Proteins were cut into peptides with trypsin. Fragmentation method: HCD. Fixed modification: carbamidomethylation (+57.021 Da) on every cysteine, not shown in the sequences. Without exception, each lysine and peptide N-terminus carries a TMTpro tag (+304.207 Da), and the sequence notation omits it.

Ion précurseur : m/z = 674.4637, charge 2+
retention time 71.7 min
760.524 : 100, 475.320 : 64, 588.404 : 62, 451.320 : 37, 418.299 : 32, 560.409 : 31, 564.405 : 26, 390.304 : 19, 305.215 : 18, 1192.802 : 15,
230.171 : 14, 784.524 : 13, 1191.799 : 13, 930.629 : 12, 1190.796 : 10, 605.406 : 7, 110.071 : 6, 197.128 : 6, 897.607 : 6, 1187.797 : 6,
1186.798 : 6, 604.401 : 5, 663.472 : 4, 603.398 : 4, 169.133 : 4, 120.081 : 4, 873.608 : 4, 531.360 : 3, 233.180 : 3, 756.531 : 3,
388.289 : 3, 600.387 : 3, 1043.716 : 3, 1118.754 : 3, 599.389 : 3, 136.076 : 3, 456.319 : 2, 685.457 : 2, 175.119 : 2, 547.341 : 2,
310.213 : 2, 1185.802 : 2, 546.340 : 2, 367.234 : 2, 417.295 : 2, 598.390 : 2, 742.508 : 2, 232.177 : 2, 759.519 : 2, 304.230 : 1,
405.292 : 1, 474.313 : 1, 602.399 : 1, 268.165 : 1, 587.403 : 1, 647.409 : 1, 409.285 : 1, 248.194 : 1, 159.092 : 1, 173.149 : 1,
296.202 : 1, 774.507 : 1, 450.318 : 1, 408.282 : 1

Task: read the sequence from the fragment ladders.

Precursor: m/z 674.4637; charge: 2+; neutral mass: 1346.913 Da.

y series, read from the C-terminus, beginning at water plus a proton (19.018):
y1 451.320: +432.302 = K(+304.21)
y2 564.405: +113.085 = L/I
y3 663.472: +99.067 = V
y4 760.524: +97.052 = P
y5 873.608: +113.084 = L/I
y6 930.629: +57.021 = G
What is left from the last y ion to MH+: 417.29 = L/I with the terminal +304.21

b ions, from the N-terminus, starting at a proton (1.007):
b1 418.299: +417.292 = L/I with the terminal +304.21
b2 475.320: +57.021 = G
b3 588.404: +113.084 = L/I
b4 685.457: +97.053 = P
b5 784.524: +99.067 = V
b6 897.607: +113.083 = L/I
End of the b ladder to MH+ - H2O: 432.30 = K(+304.21)

The match is the peptide IGIPVIK. Its calculated mass is 1346.915 Da. Caveat: nothing in these steps tells L from I.

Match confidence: high
Annotated peaks: y1 +K 451.320, y2 +I 564.405, y3 +V 663.472, y4 +P 760.524, y5 +I 873.608, y6 +G 930.629, b1 +I 418.299, b2 +G 475.320, b3 +I 588.404, b4 +P 685.457, b5 +V 784.524, b6 +I 897.607, a1 390.304, a3 560.409, a5 756.531, internal-PV-CO 169.133, internal-PV 197.128, internal-GIP 268.165, internal-IPV 310.213, internal-GIPV 367.234, whole tag 305.215